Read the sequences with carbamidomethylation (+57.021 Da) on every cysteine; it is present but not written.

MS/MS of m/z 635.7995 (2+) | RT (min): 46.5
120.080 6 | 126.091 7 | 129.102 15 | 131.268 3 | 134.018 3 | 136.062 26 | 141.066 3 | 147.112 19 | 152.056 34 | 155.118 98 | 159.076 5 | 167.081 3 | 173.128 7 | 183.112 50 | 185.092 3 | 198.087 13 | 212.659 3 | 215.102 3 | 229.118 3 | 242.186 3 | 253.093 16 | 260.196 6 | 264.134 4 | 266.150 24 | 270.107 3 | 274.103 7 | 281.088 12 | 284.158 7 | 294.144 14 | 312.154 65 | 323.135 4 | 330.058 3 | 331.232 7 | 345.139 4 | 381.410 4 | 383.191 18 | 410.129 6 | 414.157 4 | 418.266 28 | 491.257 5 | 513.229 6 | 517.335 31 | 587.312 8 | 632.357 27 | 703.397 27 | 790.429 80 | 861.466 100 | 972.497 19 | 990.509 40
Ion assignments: 147.112 = y1+ +K; 260.196 = y2+ +L; 331.232 = y3+ +A; 418.266 = y4+ +S; 517.335 = y5+ +V; 632.357 = y6+ +D; 703.397 = y7+ +A; 790.429 = y8+ +S; 861.466 = y9+ +A; 990.509 = y10+ +E; 281.088 = b2+ +S(ph)I; 410.129 = b3+ +E; 129.102 = y1-H2O+; 242.186 = y2-H2O+; 972.497 = y10-H2O+; 183.112 = b2-H3PO4+; 312.154 = b3-H3PO4+; 383.191 = b4-H3PO4+; 253.093 = a2+; 141.066 = int. AS-H2O; 159.076 = int. AS; 215.102 = int. DV; 274.103 = int. SAD; 345.139 = int. ASAD
Interpretation: S(ph)IEASADVSALK
Certainty: secure
Could also be: none found
Molecular formula: C50H88N13O23P
Precursor mass error: -0.7 ppm
Intensity explained: 67%
Cleavages seen: 10 of 11
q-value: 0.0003
Protein: Protein AHNAK2 (AHNAK2, Q8IVF2)
Location: 2336-2347
Organism: Homo sapiens

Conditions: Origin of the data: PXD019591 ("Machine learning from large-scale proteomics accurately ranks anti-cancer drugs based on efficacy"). The sample was sourced from Homo sapiens. Conditions of this sample: material: cancer cell line. Protease for the digest: trypsin. Which instrument? Q Exactive Plus.